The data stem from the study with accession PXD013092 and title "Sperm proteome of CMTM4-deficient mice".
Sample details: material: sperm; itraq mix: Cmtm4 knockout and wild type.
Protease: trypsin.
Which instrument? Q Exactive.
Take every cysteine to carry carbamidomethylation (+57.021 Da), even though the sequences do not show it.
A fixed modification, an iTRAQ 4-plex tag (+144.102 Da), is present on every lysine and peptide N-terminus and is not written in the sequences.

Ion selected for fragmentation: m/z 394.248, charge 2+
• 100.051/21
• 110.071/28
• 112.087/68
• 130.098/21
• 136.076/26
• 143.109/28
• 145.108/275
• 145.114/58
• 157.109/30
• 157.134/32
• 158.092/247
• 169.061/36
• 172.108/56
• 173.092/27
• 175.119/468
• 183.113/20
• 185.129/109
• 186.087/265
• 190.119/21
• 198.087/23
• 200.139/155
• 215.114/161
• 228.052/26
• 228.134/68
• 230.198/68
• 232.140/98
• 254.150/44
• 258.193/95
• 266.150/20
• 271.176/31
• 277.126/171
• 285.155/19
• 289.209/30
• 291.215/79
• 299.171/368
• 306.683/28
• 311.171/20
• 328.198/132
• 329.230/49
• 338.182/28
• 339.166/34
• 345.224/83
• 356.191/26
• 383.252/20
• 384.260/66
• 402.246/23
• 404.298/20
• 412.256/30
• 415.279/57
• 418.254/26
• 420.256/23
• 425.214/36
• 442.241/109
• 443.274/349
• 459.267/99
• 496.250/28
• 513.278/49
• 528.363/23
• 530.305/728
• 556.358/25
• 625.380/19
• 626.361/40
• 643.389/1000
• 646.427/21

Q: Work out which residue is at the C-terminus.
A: It is arginine (R).

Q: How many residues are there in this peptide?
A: It has 7 residues.

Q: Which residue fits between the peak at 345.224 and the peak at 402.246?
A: The distance between the peaks is 57.022, which fits the residue mass of glycine (G), 57.021.

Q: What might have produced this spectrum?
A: IAGGAVR (95%)

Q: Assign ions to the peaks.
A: 175.119 -> y1 +R, 345.224 -> y3 +AV, 402.246 -> y4 +G, 459.267 -> y5 +G, 530.305 -> y6 +A, 258.193 -> b1 +I, 329.230 -> b2 +A, 443.274 -> b4 +GG, 157.109 -> y1-H2O, 158.092 -> y1-NH3, 328.198 -> y3-NH3, 442.241 -> y5-NH3, 513.278 -> y6-NH3, 230.198 -> a1, 415.279 -> a4, 186.087 -> int. AGG, 228.134 -> int. GAV, 285.155 -> int. GGAV, 112.087 -> imm R-NH3, 145.108 -> whole tag

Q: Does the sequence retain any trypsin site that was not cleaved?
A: Missed cleavages: none.

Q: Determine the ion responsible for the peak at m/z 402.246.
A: The peak at m/z 402.246 belongs to y4, i.e. the last 4 residues (GAVR), charge 1+.

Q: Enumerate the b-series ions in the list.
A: b1, b2 and b4.

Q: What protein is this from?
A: CCA tRNA nucleotidyltransferase 1, mitochondrial (Trnt1, Q8K1J6), residues 61 to 67.